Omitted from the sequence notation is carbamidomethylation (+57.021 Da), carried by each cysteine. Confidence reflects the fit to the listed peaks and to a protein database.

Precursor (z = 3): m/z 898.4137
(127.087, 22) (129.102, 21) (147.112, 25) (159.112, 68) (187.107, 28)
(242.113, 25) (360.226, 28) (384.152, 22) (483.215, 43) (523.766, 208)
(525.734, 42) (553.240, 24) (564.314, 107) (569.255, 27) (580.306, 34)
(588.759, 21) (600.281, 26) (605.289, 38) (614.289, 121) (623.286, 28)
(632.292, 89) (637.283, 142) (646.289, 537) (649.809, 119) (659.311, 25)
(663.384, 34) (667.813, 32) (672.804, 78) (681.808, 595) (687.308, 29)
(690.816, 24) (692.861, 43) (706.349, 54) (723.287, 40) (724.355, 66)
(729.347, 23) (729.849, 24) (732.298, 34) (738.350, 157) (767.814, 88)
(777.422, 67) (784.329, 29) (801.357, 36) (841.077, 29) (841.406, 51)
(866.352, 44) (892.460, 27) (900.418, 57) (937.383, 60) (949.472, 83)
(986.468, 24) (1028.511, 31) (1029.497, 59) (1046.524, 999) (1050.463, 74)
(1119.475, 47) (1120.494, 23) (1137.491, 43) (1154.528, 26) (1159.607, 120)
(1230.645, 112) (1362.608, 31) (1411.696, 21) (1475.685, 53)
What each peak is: no assignments
Proposed sequence: none found

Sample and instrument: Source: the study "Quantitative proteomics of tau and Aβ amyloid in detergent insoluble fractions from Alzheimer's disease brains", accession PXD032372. Taxon: Homo sapiens. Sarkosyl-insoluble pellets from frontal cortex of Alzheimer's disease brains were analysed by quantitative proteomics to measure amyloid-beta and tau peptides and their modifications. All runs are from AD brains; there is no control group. Recorded for this sample: material: frontal cortex; clinical group: Alzheimer's disease. Enzyme: trypsin. Data were collected with HCD fragmentation on Orbitrap Eclipse.